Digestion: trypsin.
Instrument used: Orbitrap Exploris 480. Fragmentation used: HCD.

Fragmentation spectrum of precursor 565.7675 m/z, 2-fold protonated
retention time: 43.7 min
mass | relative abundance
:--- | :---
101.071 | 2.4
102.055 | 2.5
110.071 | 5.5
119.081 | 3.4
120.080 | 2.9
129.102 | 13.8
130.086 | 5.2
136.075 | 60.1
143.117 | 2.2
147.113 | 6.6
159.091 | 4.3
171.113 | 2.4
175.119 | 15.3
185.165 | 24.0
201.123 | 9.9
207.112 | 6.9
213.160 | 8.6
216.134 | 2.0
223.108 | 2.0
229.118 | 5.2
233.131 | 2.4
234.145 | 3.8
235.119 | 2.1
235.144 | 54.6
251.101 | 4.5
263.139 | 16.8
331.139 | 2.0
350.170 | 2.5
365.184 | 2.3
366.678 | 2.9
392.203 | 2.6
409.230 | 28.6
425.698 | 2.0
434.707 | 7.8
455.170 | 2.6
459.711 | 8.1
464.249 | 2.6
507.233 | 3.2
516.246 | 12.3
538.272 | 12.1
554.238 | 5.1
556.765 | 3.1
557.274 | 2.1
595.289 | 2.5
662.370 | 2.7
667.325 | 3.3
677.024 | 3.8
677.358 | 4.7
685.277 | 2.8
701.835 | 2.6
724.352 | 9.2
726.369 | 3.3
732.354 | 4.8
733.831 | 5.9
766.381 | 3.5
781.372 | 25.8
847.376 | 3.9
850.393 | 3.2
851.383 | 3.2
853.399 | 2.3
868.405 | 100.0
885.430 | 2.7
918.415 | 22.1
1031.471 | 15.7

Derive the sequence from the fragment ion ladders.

The precursor at m/z 565.7675 with charge 2+ has a neutral mass of 1129.520 Da.

For the y series, read from the C-terminus and start from water plus a proton (19.018):
y1 175.119: +156.101 = R
y3 409.230: +234.111 = possibly A + Y, or F + S, or H + P
y4 538.272: +129.042 = E
y5 724.352: +186.080 = W
y6 781.372: +57.020 = G
y7 868.405: +87.033 = S
y8 1031.471: +163.066 = Y
End of the y ladder to MH+: 99.06 = V

b ions, from the N-terminus, starting at a proton (1.007):
b2 263.139: +262.132 = possibly V + Y
b3 350.170: +87.031 = S

Result: VYSGWE{234.111}R, incomplete where a mass is shown.

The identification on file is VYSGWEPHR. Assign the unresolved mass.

PH accounts for the 234.111 gap (calc. 234.112).
The peptide's calculated mass is 1129.530 Da.

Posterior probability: 90%
Peak identities:
y1: 175.119
y3: 409.230
y4: 538.272
y5: 724.352
y6: 781.372
y7: 868.405
y7²⁺: 434.707
y8: 1031.471
b2: 263.139
b3: 350.170
y3-NH3: 392.203
y7-H2O: 850.393
y7-NH3: 851.383
y7-H2O²⁺: 425.698
y8-H2O²⁺: 507.233
a2: 235.144
p-H2O²⁺: 556.765
internal YS-CO: 223.108
internal PH: 235.119
internal YS: 251.101
internal SGW: 331.139
imm. E: 102.055
imm. H: 110.071
imm. Y: 136.075
imm. W: 159.091